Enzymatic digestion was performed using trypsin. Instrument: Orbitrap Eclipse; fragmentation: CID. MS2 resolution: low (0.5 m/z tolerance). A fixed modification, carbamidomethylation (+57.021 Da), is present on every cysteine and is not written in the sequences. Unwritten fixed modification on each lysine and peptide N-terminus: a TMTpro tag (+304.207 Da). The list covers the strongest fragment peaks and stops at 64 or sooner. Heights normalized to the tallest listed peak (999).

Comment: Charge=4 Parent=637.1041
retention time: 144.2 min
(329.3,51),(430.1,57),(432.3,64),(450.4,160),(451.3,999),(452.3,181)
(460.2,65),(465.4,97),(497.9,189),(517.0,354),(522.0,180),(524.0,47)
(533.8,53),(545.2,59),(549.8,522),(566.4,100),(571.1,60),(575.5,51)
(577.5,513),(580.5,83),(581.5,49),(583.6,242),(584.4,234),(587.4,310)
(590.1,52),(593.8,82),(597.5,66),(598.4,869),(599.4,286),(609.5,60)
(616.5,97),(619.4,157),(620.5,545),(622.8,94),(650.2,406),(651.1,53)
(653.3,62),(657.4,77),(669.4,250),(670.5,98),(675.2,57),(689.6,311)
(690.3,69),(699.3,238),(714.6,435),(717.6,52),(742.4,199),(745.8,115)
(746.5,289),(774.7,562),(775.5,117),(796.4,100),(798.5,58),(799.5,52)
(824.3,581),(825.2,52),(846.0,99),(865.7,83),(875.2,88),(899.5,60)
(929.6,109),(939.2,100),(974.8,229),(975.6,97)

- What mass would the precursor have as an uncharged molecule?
  The calculation (m/z − 1.00728) × 4 returns 2544.387 Da.

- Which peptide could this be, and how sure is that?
  HVEMGPPDPILGVTEAFK [99%]

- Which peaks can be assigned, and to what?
  451.3 is y1, 598.4 is y2, 669.4 is y3, 798.5 is y4, 899.5 is y5, 450.4 is y5++, 796.4 is y12++, 689.6 is b10++, 745.8 is b11++, 774.7 is b12++, 824.3 is b13++, 939.2 is b15++, 974.8 is b16++, 865.7 is b14-H2O++, 452.3 is y1 isotope, 599.4 is y2 isotope

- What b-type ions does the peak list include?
  b10, b11, b12, b13, b15 and b16.